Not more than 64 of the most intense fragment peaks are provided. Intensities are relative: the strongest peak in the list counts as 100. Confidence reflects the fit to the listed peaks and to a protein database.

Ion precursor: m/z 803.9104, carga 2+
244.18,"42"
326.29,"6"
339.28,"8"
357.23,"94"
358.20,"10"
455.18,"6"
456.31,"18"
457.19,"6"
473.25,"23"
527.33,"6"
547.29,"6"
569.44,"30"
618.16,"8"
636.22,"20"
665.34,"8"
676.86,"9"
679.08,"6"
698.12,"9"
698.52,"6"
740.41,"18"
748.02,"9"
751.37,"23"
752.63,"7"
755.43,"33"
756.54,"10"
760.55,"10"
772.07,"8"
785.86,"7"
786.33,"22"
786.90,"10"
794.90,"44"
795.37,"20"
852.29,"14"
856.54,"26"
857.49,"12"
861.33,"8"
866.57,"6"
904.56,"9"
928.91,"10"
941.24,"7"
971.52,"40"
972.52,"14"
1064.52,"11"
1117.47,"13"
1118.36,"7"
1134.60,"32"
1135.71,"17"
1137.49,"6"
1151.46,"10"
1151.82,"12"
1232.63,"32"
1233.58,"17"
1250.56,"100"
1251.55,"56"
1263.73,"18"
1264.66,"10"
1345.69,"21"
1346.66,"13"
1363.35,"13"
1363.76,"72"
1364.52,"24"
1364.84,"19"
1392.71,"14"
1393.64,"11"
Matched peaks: y2 (244.18), y3 (357.23), y4 (456.31), y5 (569.44), y6 (698.52), y7 (755.43), y8 (856.54), y9 (971.52), y10 (1134.60), y11 (1263.73), y12 (1392.71), b4 (473.25), b5 (636.22), b6 (751.37), b7 (852.29), b10 (1151.46), b11 (1250.56), b12 (1363.76), y3-H2O (339.28), b3-H2O (326.29), b4-H2O (455.18), b5-H2O (618.16), b11-H2O (1232.63), b12-H2O (1345.69), parent-H2O²⁺ (794.90), y3+i (358.20), y4+i (457.19), y7+i (756.54), y8+i (857.49), y9+i (972.52), y10+i (1135.71), b11-H2O+i (1233.58), b11+i (1251.55), y11+i (1264.66), b12-H2O+i (1346.66), y12+i (1393.64)
Candidate peptides:
1) LTEEYDTGELVLPK: 99%
Mods: none; Elemental formula: C72H115N15O26; Calculated mass: 1605.8138 Da; Cleavages seen: 11 of 13; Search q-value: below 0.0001; From protein: cGMP-dependent protein kinase (AB1Y20_023528, A0AB34JF10); Protein positions: 468-481; Precursor neutral mass: 1605.806 Da; Residues the ladder does not order: L1-T2, P13-K14

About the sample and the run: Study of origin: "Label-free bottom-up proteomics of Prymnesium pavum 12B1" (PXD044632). The sample was obtained from Prymnesium parvum. Proteins were proteolysed with trypsin. Instrument: Orbitrap Fusion, CID. Fragment masses are of low resolution, good to about 0.5 m/z.